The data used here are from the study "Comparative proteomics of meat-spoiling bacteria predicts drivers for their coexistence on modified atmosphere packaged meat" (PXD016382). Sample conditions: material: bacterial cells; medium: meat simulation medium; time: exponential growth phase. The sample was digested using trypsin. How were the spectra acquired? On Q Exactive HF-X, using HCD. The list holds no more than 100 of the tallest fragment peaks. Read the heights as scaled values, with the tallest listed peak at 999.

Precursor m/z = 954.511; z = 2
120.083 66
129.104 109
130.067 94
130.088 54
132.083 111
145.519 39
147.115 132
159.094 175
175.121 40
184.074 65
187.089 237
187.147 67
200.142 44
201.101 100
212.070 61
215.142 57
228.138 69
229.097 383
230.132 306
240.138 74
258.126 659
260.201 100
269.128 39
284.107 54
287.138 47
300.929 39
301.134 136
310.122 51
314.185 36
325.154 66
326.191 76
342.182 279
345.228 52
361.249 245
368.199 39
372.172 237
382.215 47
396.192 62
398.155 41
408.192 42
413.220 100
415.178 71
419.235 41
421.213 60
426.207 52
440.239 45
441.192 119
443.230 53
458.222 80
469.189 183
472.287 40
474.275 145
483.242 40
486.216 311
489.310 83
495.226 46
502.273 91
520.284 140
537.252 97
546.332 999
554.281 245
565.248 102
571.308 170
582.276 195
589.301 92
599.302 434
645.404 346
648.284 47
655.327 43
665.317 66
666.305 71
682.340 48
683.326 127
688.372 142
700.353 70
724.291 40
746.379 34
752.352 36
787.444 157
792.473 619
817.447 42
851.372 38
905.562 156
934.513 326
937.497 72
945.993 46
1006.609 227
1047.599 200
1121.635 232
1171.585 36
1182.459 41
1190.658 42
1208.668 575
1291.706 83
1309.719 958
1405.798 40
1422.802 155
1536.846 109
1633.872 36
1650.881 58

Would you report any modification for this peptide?
Negative.

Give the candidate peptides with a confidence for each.
AWNNLTSDTIFVGQTLK (99%)

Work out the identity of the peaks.
147.12 y1 +K, 260.20 y2 +L, 361.25 y3 +T, 489.31 y4 +Q, 546.33 y5 +G, 645.40 y6 +V, 792.47 y7 +F, 905.56 y8 +I, 1006.61 y9 +T, 1121.64 y10 +D, 1208.67 y11 +S, 1309.72 y12 +T, 1422.80 y13 +L, 1536.85 y14 +N, 1650.88 y15 +N, 258.13 b2 +AW, 372.17 b3 +N, 486.22 b4 +N, 599.30 b5 +L, 700.35 b6 +T, 129.10 y1-18, 130.09 y1-17, 472.29 y4-17, 1190.66 y11-18, 1291.71 y12-18, 1633.87 y15-17, 469.19 b4-17, 582.28 b5-17, 682.34 b6-18, 683.33 b6-17, 230.13 a2, 458.22 a4, 571.31 a5, 945.99 parent-17^2, 187.15 internal LT-28, 200.14 internal NL-28, 201.10 internal NN-28, 215.14 internal LT, 228.14 internal NL, 229.10 internal NN, 269.13 internal GQT-18, 287.14 internal GQT, 301.13 internal WN, 342.18 internal NNL, 415.18 internal WNN, 443.23 internal NNLT, 120.08 imm. F, 159.09 imm. W

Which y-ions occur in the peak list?
y1, y2, y3, y4, y5, y6, y7, y8, y9, y10, y11, y12, y13, y14 and y15.

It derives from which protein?
Peptidoglycan hydrolase (MX635_13425, A0AAW8RCK6, Carnobacterium divergens), residues 728 to 744; the same sequence is also encoded elsewhere (other genes: 1).